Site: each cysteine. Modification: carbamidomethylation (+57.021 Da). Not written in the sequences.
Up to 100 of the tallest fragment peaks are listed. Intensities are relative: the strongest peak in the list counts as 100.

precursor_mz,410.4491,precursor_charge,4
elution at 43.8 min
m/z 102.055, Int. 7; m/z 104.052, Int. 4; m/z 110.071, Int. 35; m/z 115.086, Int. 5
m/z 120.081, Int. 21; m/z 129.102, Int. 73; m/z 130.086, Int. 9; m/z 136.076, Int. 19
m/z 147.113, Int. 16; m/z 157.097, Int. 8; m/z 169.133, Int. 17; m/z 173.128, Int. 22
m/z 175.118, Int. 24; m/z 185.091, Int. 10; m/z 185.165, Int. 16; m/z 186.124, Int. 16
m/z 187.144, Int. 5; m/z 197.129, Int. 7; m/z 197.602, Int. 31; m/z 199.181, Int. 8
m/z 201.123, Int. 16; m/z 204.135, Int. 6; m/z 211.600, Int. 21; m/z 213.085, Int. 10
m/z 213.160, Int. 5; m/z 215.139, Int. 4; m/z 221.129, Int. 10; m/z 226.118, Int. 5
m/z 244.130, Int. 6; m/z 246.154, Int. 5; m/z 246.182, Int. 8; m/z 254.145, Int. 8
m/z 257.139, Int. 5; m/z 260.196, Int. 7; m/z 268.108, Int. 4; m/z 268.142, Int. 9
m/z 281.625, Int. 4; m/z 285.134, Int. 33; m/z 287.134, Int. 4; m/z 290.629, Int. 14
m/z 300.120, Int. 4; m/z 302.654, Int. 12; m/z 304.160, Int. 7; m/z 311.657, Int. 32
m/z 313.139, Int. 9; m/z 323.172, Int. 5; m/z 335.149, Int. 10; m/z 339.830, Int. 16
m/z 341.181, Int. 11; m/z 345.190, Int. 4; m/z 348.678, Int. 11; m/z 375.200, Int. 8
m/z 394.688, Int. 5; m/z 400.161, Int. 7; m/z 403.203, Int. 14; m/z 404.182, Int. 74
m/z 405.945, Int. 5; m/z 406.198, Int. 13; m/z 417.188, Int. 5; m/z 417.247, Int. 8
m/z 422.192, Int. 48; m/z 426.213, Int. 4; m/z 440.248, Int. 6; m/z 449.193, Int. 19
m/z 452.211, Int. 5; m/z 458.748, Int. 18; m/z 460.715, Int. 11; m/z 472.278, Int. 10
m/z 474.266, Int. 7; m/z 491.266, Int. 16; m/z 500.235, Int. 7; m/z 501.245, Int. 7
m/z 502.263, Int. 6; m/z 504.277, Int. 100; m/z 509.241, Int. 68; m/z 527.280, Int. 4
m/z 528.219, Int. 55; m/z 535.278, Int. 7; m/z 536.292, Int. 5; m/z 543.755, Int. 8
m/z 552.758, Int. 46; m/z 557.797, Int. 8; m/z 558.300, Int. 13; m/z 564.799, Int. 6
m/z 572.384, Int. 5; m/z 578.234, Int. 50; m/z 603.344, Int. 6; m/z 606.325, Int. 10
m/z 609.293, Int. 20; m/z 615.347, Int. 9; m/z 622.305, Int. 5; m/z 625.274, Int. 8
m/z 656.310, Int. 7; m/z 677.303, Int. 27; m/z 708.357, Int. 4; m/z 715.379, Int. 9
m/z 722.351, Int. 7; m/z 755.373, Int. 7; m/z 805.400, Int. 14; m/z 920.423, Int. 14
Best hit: HFHISPDKVENCR (99%)
PTMs: only the fixed ones
Elemental formula: C70H107N23O21S
Precursor mass error: -3.6 ppm
Explained intensity: 51%
Cleavages seen: 12 of 12
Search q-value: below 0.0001
Fragment ions:
404.182 → b3-H2O
509.241 → y8++
578.234 → y4
422.192 → b3
552.758 → y9++
110.071 → immonium H
285.134 → b2
311.657 → b5++
677.303 → y5
175.118 → y1
173.128 → int. IS-CO
211.600 → b3++
120.081 → immonium F
449.193 → y3
339.830 → y8+++
201.123 → int. IS
920.423 → y7
805.400 → y6
403.203 → y6++
406.198 → precursor-NH3++++
302.654 → b5-H2O++
460.715 → y7++
341.181 → int. PDK
185.091 → int. SP
335.149 → y2
213.085 → int. PD
268.142 → b4++
543.755 → y9-H2O++
157.097 → int. SP-CO
535.278 → b4
500.235 → y8-H2O++
501.245 → y12+++
102.055 → immonium E
244.130 → int. DK
440.248 → int. PDKV
405.945 → precursor-H2O++++
394.688 → y6-NH3++
622.305 → b5
257.139 → a2
300.120 → int. SPD
Probably mixed in: FHDQPVSIER, charge 3, m/z 409.87; its peaks: y2 304.160, b3 400.161, y3 417.247, y4 504.277, b4 528.219, y5 603.344, b5 625.274

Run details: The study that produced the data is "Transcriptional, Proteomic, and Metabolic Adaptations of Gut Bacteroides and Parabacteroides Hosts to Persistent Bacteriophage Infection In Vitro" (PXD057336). The protease here was trypsin. Mass spectrometer: Orbitrap Exploris 480. Fragmentation method: HCD.